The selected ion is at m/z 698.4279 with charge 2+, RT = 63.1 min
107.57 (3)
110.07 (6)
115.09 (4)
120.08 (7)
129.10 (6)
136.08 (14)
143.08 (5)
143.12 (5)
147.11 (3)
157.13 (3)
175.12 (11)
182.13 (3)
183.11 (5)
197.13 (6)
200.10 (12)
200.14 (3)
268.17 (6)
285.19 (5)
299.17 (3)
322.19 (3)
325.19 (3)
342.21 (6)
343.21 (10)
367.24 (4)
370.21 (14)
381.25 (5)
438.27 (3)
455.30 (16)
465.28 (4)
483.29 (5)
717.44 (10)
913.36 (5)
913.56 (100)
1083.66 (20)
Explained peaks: 175.12 = y1 +R, 343.21 = y3 +PA, 717.44 = y6 +FVK, 913.56 = y8 +PV, 1083.66 = y10 +GL, 143.08 = b2 +AA, 200.10 = b3 +G, 370.21 = b5 +LG, 483.29 = b6 +L, 465.28 = b6-H2O, 115.09 = a2, 342.21 = a5, 455.30 = a6, 197.13 = int. PV, 268.17 = int. GLP, 299.17 = int. AGLG, 367.24 = int. GLPV, 381.25 = int. LGLP, 120.08 = Imm-F
Possible identities:
- AAGLGLPVFVKPAR 99%
PTMs: none
Elemental formula: C66H110N18O15
Theoretical neutral mass: 1394.8398 Da
Precursor neutral mass: 1394.841 Da
Stretches of unproven order: P7-V8, F9-K11, P12-A13

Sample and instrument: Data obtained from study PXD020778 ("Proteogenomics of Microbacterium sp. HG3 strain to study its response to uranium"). Sample source (organism): Microbacterium sp. Experimental condition: strain: HG3. Digestion was done with trypsin. Instrument of acquisition: Q Exactive HF.